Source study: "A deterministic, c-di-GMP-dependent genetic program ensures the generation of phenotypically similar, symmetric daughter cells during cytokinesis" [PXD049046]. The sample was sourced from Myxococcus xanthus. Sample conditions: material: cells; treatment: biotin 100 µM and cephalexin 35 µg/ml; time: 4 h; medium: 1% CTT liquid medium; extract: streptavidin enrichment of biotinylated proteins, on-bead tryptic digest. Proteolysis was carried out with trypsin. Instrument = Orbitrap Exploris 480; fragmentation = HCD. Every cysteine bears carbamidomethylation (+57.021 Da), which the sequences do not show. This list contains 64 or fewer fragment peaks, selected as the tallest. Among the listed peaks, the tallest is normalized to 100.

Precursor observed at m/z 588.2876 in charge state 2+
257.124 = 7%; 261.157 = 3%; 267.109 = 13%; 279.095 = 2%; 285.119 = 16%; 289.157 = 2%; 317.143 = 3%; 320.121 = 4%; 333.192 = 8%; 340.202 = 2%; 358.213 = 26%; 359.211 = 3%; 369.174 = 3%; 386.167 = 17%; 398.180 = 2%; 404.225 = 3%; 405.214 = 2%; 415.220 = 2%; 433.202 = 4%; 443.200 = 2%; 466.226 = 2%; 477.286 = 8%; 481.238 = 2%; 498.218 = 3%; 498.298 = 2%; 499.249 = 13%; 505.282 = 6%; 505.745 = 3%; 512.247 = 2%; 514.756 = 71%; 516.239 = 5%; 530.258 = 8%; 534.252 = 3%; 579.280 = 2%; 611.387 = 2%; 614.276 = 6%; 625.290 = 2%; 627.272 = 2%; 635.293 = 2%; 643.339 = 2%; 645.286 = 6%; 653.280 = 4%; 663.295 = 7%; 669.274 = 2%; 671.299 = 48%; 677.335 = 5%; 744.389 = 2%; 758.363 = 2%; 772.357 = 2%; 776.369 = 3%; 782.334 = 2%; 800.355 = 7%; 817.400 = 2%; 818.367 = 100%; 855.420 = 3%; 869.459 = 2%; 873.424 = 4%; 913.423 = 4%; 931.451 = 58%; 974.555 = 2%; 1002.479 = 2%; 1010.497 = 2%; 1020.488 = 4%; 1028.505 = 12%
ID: FPLFGDLTEH, 0.99
PTMs: none | Formula: C56H78N12O16 | Monoisotopic mass: 1174.5659 Da | Error: -4.4 ppm | Matched intensity: 80% | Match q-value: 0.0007 | Precursor neutral mass: 1174.561 Da
Matched peaks: 261.157 is internal LF | 267.109 is y2-H2O | 285.119 is y2 | 320.121 is internal FGD | 340.202 is b3-H2O | 358.213 is b3 | 386.167 is y3 | 466.226 is y8²⁺ | 477.286 is a4 | 481.238 is y4-H2O | 499.249 is y4 | 505.282 is b4 | 505.745 is y9-H2O²⁺ | 514.756 is y9²⁺ | 530.258 is internal PLFGD | 579.280 is parent-H2O²⁺ | 614.276 is y5 | 653.280 is y6-H2O | 671.299 is y6 | 677.335 is b6 | 800.355 is y7-H2O | 818.367 is y7 | 931.451 is y8 | 1002.479 is b9-H2O | 1010.497 is y9-H2O | 1028.505 is y9